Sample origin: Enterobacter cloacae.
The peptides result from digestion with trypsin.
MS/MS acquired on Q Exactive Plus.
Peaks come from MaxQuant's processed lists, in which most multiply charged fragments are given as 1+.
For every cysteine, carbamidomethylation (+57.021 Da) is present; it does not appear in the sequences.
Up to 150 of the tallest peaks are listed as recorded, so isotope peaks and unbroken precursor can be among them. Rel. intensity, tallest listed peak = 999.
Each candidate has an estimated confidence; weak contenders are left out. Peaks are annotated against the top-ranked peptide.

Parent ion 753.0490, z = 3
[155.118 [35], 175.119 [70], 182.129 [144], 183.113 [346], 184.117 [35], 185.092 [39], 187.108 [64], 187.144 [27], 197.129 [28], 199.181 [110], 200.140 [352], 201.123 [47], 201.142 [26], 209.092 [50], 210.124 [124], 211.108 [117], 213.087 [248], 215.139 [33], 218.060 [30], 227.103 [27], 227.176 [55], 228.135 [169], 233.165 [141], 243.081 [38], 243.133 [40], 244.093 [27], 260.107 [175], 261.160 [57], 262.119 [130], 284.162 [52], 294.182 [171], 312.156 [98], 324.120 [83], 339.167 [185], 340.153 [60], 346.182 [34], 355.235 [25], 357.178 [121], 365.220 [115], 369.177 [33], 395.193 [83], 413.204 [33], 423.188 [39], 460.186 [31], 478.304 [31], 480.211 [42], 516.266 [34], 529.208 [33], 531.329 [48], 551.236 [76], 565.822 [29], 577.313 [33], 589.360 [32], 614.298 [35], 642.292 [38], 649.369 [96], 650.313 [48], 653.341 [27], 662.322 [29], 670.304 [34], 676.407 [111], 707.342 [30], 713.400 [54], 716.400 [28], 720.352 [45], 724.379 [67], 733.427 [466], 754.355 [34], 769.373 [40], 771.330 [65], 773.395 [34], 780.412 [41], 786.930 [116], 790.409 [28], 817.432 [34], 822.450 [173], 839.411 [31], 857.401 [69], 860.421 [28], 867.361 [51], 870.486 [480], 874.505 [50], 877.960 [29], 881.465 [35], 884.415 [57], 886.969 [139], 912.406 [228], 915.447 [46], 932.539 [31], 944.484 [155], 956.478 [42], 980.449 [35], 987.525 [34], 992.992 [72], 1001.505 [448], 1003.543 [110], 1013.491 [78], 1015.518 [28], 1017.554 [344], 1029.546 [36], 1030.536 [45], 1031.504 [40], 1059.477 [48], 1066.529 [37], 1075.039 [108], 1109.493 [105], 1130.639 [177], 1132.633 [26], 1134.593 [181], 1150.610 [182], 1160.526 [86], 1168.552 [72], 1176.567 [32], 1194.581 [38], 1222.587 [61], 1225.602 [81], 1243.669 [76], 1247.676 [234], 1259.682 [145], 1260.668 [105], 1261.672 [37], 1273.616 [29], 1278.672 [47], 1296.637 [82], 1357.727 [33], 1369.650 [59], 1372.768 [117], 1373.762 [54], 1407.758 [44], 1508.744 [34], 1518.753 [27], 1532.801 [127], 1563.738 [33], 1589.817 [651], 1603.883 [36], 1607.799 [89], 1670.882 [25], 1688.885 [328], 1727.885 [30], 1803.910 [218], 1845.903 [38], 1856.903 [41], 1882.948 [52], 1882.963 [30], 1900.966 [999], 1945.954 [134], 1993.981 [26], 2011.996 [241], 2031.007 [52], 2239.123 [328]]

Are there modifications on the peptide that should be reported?
No, nothing to report.

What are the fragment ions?
y2 (294.18), y3 (365.22), y3^2 (183.11), y4 (478.30), y6 (676.41), y7 (733.43), y8 (870.49), y9 (1017.55), y10 (1130.64), y10^2 (565.82), y11 (1259.68), y12 (1372.77), y13 (1532.80), y14 (1589.82), y15 (1688.89), y16 (1803.91), y17 (1900.97), y18^2 (1015.52), b2 (228.14), b3 (357.18), y7-NH3 (716.40), y15-H2O (1670.88), y17-H2O (1882.95), y18-H2O (2012.00), b2-H2O (210.12), b2-NH3 (211.11), b3-H2O (339.17), b3-NH3 (340.15), b6-H2O (650.31), b7-H2O (707.34), b8-H2O (867.36), b9-H2O (980.45), b10-H2O (1109.49), b11-H2O (1222.59), b12-H2O (1369.65), b14-H2O (1563.74), b18-H2O (1945.95), a2 (200.14), internal PD-CO (185.09), internal TL-CO (187.14), internal TL-H2O (197.13), internal EP-H2O (209.09), internal PD (213.09), internal TL (215.14), internal GC (218.06), internal EP (227.10), internal LF-CO (233.17), internal LE (243.13), internal LF (261.16), internal PDV (312.16), internal PDVG (369.18), internal GCLE (460.19), internal PDVGC (529.21), internal PDVGCL (642.29), a2+i (201.14), y12+i (1373.76)

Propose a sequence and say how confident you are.
1) QVEPDVGCLELFHGPTLAFK (99%)

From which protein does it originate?
Threonine synthase (thrC, A0A7H8UA91), residues 88 to 107 (not unique: other genes encoding it, 7).